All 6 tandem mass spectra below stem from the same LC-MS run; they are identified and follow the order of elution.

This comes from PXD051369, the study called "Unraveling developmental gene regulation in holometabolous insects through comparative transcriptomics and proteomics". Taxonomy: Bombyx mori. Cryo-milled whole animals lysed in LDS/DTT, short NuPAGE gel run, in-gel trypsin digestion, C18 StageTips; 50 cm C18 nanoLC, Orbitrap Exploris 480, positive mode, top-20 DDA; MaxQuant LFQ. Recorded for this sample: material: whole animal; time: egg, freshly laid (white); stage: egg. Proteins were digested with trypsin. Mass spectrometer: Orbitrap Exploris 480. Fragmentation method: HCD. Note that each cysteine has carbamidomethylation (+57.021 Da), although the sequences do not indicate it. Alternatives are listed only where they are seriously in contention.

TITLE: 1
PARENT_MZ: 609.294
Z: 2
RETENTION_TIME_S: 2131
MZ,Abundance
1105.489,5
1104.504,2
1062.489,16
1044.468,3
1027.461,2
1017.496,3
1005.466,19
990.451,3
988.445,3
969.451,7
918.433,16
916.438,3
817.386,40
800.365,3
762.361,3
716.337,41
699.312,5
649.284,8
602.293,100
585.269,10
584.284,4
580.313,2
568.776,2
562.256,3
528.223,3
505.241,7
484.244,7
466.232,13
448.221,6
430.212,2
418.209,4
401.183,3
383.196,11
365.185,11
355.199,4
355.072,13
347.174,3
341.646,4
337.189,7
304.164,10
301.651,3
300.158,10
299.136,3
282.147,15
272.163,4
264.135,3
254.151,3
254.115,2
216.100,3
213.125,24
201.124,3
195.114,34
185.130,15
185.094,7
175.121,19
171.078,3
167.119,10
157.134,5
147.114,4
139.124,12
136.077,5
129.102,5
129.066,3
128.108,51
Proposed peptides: {"INNNLSEEER": 0.90}
Interpreted peaks: 175.121 y1, 304.164 y2, 562.256 y4, 649.284 y5, 762.361 y6, 990.451 y8, 1104.504 y9

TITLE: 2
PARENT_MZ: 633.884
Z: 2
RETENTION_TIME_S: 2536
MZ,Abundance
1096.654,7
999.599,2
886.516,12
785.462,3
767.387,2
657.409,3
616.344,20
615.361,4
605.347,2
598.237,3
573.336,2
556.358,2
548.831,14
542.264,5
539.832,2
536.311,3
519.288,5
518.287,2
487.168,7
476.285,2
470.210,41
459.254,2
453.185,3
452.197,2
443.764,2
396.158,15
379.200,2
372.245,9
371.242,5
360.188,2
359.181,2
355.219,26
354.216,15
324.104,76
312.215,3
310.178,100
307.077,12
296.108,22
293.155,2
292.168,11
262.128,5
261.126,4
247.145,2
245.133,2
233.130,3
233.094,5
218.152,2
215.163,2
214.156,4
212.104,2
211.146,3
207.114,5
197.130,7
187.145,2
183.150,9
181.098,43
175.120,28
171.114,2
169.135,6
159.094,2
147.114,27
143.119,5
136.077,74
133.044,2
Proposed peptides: {"AVPITQTGPVRK": 0.90}
Interpreted peaks: 143.119 a2, 147.114 y1, 171.114 b2, 443.764 y8++, 548.831 y10++, 556.358 y5, 657.409 y6, 785.462 y7, 886.516 y8, 999.599 y9, 1096.654 y10

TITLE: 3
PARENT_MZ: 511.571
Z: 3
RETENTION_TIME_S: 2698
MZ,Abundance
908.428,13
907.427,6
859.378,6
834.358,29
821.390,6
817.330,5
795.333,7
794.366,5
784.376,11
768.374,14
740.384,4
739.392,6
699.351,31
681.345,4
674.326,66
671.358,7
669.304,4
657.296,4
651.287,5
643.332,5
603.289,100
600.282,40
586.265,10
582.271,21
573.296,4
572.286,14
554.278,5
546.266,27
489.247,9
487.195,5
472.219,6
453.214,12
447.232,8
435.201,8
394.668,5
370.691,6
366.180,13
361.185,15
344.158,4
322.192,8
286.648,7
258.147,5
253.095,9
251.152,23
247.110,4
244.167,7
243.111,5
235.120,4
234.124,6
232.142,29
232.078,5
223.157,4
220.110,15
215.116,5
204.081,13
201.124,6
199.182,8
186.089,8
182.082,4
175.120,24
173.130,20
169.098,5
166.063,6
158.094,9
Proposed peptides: {"LHDSFVCAGGQEGR": 0.99}
Interpreted peaks: 158.094 y1-NH3, 175.120 y1, 186.089 internal-GQ, 204.081 internal-CA-CO, 215.116 y2-NH3, 223.157 a2, 232.078 internal-CA, 232.142 y2, 243.111 internal-GGQ, 251.152 b2, 253.095 internal-HD, 344.158 y3-NH3, 361.185 y3, 366.180 b3, 435.201 b4-H2O, 453.214 b4, 472.219 y4-NH3, 487.195 internal-HDSF, 489.247 y4, 546.266 y5, 572.286 a5, 582.271 b5-H2O, 586.265 y6-NH3, 600.282 b5, 603.289 y6, 651.287 b12++, 657.296 y7-NH3, 671.358 a6, 674.326 y7, 681.345 b6-H2O, 699.351 b6, 817.330 y8-NH3, 834.358 y8, 859.378 b7

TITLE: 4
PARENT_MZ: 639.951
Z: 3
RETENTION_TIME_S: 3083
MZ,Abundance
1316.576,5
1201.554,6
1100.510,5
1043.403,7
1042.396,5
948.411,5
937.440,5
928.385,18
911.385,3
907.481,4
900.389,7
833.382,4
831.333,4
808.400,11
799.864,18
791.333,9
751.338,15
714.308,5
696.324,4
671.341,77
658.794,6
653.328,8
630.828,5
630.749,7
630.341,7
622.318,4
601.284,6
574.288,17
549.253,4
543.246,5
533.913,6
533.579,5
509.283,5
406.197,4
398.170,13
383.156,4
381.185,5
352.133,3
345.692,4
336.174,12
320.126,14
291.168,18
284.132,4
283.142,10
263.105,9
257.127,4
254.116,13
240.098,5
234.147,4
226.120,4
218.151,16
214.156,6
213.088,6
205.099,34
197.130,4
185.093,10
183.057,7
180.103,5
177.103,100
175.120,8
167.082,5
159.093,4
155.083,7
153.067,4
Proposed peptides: {"GFDPGQDTYEHPPADGSK": 0.99}
Interpreted peaks: 155.083 internal-PG, 177.103 a2, 185.093 internal-DP-CO, 205.099 b2, 213.088 internal-DP, 234.147 y2, 263.105 internal-FD, 283.142 internal-PGQ, 291.168 y3, 320.126 b3, 336.174 y7++, 398.170 internal-DPGQ, 406.197 y4, 533.579 y15+++, 533.913 y15+++ 13C, 574.288 y6, 601.284 y11++, 653.328 y7-H2O, 658.794 y12++, 671.341 y7, 714.308 y13-NH3++, 751.338 y14++, 799.864 y15++, 808.400 y8, 937.440 y9, 1100.510 y10, 1201.554 y11, 1316.576 y12

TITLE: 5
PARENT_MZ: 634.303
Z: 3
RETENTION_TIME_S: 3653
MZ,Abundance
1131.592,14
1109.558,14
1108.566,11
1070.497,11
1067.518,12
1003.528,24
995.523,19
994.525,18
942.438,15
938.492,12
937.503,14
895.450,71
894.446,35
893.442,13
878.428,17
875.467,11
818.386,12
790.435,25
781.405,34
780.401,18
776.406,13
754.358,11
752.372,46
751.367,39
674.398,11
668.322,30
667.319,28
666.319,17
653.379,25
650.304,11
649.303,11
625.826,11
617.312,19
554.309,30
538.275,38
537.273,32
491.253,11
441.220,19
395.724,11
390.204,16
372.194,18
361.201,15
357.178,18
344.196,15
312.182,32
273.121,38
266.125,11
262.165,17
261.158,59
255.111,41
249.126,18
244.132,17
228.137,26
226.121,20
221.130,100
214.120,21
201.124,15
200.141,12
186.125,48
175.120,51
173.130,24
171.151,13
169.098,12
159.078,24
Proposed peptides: {"TFQQDQDTFHVIEHR": 0.90}
Interpreted peaks: 175.120 y1, 221.130 a2, 249.126 b2, 312.182 y2, 395.724 y6++, 441.220 y3, 537.273 y4-NH3, 554.309 y4, 653.379 y5, 754.358 y12-NH3++, 790.435 y6, 818.386 y13-NH3++, 937.503 y7
Likely also present: GTNVNLEFENK/2 at m/z 632.81, with 159.078 b2, 261.158 y2, 273.121 b3, 390.204 y3, 666.319 y5, 893.442 y7

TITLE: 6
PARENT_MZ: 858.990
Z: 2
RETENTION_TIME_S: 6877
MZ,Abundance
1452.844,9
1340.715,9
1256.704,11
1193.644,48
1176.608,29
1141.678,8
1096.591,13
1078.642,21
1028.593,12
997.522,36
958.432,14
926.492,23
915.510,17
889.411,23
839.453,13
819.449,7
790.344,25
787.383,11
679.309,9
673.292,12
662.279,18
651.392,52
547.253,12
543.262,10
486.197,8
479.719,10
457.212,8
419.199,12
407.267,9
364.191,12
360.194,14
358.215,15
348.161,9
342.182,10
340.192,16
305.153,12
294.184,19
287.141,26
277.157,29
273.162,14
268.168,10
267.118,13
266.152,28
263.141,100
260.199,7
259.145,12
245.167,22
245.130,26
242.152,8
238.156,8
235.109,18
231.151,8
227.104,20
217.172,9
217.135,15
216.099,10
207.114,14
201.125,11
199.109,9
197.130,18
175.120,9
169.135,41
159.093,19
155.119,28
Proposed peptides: {"SFLLDLLNASNLLQR": 0.90}
Interpreted peaks: 175.120 y1, 207.114 a2, 235.109 b2, 915.510 y8, 1028.593 y9, 1141.678 y10, 1256.704 y11